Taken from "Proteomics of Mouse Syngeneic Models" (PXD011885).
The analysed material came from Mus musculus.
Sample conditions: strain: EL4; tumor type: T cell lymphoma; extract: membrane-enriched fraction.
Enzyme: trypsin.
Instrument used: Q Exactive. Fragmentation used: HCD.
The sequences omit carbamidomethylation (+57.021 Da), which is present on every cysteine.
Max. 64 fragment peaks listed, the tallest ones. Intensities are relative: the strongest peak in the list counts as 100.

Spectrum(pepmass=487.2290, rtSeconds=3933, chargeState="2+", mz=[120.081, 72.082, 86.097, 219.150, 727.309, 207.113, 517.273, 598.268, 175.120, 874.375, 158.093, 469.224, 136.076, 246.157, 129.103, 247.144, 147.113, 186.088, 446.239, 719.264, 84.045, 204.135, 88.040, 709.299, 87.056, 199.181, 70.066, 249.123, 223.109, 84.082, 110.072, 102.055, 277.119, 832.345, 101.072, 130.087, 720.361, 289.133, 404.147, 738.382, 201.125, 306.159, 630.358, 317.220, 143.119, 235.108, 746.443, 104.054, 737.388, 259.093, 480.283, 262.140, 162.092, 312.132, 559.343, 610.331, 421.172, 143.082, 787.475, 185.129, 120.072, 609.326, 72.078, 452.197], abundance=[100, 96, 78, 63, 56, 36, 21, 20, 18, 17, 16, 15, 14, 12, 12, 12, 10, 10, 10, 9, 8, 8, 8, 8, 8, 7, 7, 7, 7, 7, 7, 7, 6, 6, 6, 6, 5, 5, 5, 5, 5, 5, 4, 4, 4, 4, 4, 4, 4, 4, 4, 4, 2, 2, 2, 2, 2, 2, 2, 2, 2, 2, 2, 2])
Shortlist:
1. VFEEYMR [high, 99%]
Mods: none
Formula: C44H64N10O13S
Theoretical neutral mass: 972.4375 Da
Bond coverage: 6 of 6
Protein: Thioredoxin reductase-like selenoprotein T (Selenot, P62342)
Neutral mass: 972.443 Da
Stretches of unproven order: none
Ions assigned:
| m/z | ion |
|---|---|
| 72.082 | immonium V |
| 84.045 | immonium E-H2O |
| 102.055 | immonium E |
| 104.054 | immonium M |
| 120.081 | immonium F |
| 136.076 | immonium Y |
| 158.093 | y1-NH3 |
| 175.120 | y1 |
| 219.150 | a2 |
| 247.144 | b2 |
| 249.123 | int FE-CO |
| 259.093 | int EE |
| 277.119 | int FE |
| 289.133 | y2-NH3 |
| 306.159 | y2 |
| 452.197 | y3-NH3 |
| 469.224 | y3 |
| 598.268 | y4 |
| 709.299 | y5-H2O |
| 727.309 | y5 |
| 874.375 | y6 |
Looks chimeric with: SSHYDELLAAEAR (3+), giving y2 246.157, b3 312.132, y4 446.239, y5 517.273, y6 630.358, b6 719.264, b7 832.345